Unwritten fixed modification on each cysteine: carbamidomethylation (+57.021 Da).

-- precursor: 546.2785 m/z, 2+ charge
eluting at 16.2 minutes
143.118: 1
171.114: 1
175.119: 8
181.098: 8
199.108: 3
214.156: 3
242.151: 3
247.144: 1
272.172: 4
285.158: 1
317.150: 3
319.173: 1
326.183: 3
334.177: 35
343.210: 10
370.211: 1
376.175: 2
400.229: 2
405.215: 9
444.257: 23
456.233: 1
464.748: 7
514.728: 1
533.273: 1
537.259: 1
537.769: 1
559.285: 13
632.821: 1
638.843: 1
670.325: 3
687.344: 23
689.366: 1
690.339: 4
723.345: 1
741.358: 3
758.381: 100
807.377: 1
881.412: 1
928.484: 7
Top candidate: YK[Acetyl]AQDTPAR [85%]; else [Acetyl]-YKAQDTPAR [10%]
Chemical formula: C47H74N14O16; Calculated monoisotopic mass: 1090.5407 Da; Mass error: +1.6 ppm; Explained intensity: 91%; From protein: Transformation/transcription domain-associated protein (TRRAP, Q9Y4A5); Residues: 1007-1015; Observed mass: 1090.542 Da
Labelled peaks, taking the likeliest candidate: {"y1": 175.119, "y3": 343.210, "y4": 444.257, "y5": 559.285, "y6": 687.344, "y7": 758.381, "y8": 928.484, "y8++": 464.748, "b2": 334.177, "b3": 405.215, "b4": 533.273, "y3-NH3": 326.183, "y7-NH3": 741.358, "y8-NH3++": 456.233, "b2-NH3": 317.150, "p-NH3++": 537.769, "int TP-CO": 171.114, "int TP-H2O": 181.098, "int TP": 199.108, "int K[Acetyl]A-CO": 214.156, "int K[Acetyl]A": 242.151, "int K[Acetyl]AQ": 370.211, "immonium K(ac)": 143.118}

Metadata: Organism(s): Homo sapiens. Sample details: run type: fraction series; strain: Jurkat; material: cell lysate; extract: ubiquitinated peptides (COFRADIC enrichment); method: Q Exactive. Digested with trypsin. Ion dissociation was performed by HCD.